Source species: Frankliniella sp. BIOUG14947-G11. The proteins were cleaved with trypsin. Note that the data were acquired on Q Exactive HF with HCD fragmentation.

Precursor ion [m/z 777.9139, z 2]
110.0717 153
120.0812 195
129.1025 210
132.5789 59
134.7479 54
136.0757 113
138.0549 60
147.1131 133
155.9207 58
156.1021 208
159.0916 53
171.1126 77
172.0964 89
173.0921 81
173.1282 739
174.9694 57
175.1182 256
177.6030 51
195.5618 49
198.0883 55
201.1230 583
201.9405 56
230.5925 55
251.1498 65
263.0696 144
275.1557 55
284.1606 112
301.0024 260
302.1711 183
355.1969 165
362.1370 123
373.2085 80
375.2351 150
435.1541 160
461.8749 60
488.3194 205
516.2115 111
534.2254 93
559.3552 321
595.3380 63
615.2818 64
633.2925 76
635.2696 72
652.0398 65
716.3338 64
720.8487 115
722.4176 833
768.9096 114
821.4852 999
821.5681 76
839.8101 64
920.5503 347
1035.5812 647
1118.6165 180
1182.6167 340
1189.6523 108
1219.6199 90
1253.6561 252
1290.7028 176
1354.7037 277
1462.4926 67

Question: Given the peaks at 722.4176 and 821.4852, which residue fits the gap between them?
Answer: The residue mass of valine (V) is 99.0684, which matches the gap of 99.0676.

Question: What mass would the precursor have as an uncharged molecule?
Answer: 1553.813 Da, i.e. (m/z − 1.00728) × 2.

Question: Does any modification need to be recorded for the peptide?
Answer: Yes. Mods: oxidation on M5 and lactylation on K12.

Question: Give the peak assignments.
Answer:
175.1182: y1 +R
375.2351: y2 +K(+72.02)
488.3194: y3 +L
559.3552: y4 +A
722.4176: y5 +Y
821.4852: y6 +V
920.5503: y7 +V
1035.5812: y8 +D
1182.6167: y9 +M(+15.99)
1253.6561: y10 +A
1354.7037: y11 +T
201.1230: b2 +TV
302.1711: b3 +T
373.2085: b4 +A
635.2696: b6 +M(+15.99)D
1118.6165: y9-CH4SO
1189.6523: y10-CH4SO
1290.7028: y11-CH4SO
284.1606: b3-H2O
355.1969: b4-H2O
716.3338: b7-H2O
173.1282: a2
768.9096: precursor-H2O^2
173.0921: internal TA
263.0696: internal M(+15.99)D
362.1370: internal M(+15.99)DV
435.1541: internal TAM(+15.99)D
136.0757: Imm-Y

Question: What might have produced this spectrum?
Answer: TVTAM(+15.99)DVVYALK(+72.02)R
Confidence: good

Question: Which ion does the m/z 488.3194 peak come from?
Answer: What appears at m/z 488.3194 is y3, namely the last 3 residues (LKR), charge 1+.

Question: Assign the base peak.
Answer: The ion at m/z 821.4852 is y6, corresponding to the last 6 residues (VYALKR), charge 1+.